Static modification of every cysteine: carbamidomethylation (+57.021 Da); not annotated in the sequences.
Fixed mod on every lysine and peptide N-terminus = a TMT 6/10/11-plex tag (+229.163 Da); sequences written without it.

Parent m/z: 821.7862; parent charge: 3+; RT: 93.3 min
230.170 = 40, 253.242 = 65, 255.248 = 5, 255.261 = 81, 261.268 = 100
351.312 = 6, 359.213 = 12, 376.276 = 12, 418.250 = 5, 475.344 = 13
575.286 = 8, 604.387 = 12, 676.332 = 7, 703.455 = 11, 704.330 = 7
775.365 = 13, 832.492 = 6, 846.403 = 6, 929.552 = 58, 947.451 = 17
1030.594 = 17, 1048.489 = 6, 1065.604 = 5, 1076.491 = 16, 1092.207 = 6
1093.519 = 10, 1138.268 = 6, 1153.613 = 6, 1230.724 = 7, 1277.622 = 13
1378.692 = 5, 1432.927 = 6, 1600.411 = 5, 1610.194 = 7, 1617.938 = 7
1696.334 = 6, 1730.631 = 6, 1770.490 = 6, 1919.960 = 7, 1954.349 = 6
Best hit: ESEEAATEKTPEVEVK
Assignment confidence: 99%
Theoretical neutral mass: 2462.3360 Da
Explained intensity: 42%
Backbone bonds with an ion: 14 of 15
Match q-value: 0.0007
Taxon: Mytilus galloprovincialis
Neutral mass: 2462.337 Da
Peaks accounted for: cleaved tag 230.170, b1 359.213, y1 376.276, a2 418.250, y2 475.344, b3 575.286, y3 604.387, a4 676.332, y4 703.455, b4 704.330, b5 775.365, y5 832.492, b6 846.403, y6 929.552, b7 947.451, y7 1030.594, b8 1076.491, y10 1617.938

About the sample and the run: Biological source: Mytilus galloprovincialis. Sample conditions: run type: fraction series; material: gills; mixed conditions: control, solvent control (acetone) and TDCPP 10 µg/L at 7 and 28 days; extract: high pH reversed-phase peptide fraction; fraction: fraction 1. Digestion protease: trypsin. The spectra were recorded on LTQ Orbitrap Elite.